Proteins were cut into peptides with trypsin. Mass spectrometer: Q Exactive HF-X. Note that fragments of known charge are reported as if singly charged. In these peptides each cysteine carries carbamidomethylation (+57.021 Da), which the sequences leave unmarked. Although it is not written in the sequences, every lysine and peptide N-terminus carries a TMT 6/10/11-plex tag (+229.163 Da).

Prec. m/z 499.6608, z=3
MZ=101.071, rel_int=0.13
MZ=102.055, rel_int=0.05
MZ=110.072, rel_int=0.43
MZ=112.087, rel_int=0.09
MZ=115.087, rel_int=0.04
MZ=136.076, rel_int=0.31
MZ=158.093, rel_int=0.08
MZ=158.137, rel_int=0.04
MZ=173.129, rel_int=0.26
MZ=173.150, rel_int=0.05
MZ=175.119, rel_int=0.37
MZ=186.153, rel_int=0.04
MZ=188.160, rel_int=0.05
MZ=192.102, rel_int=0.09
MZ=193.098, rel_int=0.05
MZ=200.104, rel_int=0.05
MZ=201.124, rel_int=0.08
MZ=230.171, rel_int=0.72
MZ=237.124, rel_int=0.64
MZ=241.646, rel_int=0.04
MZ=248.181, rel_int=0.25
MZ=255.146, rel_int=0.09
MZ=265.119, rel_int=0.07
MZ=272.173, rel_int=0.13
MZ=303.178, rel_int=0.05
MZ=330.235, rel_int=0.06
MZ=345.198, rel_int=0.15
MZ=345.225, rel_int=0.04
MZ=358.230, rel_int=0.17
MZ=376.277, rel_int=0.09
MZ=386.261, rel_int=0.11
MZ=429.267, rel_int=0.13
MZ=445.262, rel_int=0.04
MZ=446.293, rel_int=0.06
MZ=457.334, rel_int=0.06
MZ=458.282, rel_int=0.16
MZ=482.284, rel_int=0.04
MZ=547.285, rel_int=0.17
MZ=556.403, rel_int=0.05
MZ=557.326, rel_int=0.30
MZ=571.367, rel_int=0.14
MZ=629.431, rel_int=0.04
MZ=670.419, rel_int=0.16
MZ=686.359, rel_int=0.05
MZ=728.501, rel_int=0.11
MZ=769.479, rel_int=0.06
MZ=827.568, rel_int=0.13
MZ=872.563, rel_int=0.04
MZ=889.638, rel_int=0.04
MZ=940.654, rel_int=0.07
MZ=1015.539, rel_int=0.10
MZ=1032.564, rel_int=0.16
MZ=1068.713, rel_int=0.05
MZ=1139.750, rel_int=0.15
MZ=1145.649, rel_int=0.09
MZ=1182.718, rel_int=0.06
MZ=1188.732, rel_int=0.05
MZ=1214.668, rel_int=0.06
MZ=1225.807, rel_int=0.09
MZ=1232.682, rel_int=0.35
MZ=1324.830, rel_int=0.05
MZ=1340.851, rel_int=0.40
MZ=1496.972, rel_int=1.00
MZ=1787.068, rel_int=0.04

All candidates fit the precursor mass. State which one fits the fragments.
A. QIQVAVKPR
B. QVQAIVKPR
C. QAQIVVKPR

Best fit: C

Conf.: confident, 99%
Fragment ions:
ion	m/z
immonium Q	101.071
immonium R-17	112.087
y1-17	158.093
y1	175.119
intact tag	230.171
y2-17	255.146
y2	272.173
a1	330.235
b1	358.230
b2	429.267
int(VVK)	556.403
b3	557.326
y3	629.431
y4	728.501
b5	769.479
y5	827.568
y6	940.654
y7	1068.713
y8	1139.750
b7	1225.807
prec	1496.972